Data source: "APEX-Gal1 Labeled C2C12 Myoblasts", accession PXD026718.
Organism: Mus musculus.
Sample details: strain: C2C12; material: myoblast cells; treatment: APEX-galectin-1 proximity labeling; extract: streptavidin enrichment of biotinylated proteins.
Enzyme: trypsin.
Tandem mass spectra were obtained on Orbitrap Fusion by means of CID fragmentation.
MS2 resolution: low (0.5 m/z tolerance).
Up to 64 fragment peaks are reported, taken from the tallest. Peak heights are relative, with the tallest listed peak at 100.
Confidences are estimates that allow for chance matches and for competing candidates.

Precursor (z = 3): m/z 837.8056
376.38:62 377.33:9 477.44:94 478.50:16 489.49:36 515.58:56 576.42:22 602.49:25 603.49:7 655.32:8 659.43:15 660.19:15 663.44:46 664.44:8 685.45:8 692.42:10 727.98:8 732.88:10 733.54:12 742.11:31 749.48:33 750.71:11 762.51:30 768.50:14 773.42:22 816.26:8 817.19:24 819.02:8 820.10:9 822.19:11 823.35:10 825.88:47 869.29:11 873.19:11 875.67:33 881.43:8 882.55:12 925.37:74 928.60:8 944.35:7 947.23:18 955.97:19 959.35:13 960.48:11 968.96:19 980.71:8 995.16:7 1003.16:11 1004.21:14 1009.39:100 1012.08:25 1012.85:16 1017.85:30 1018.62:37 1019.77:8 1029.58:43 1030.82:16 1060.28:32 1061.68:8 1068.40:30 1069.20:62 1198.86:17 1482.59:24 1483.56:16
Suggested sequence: HAAYVLLTGPASSDVPGLVSVTK[+229.1629] (0.99)
Molecular formula: C111[13C]4H188N27[15N]O34; Monoisotopic mass: 2510.3947 Da; Error: +0.1 ppm; Intensity explained: 46%; From protein: Protein FAM234A (Fam234a, Q8C0Z1); Protein positions: 494-516; Taxon: Mus musculus; Measured neutral mass: 2510.395 Da
Interpreted peaks:
* 376.38 = y1
* 377.33 = y1 13C
* 477.44 = y2
* 478.50 = y2 13C
* 515.58 = y8²⁺
* 576.42 = y3
* 655.32 = b6
* 663.44 = y4
* 664.44 = y4 13C
* 692.42 = b14²⁺
* 732.88 = b15-H2O²⁺
* 742.11 = b15²⁺
* 762.51 = y5
* 768.50 = b7
* 819.02 = b17²⁺
* 822.19 = y15²⁺
* 875.67 = y6 or b18²⁺
* 925.37 = b19²⁺
* 968.96 = b20²⁺
* 1029.58 = y8
* 1068.40 = b22²⁺
* 1482.59 = b15
* 1483.56 = b15 13C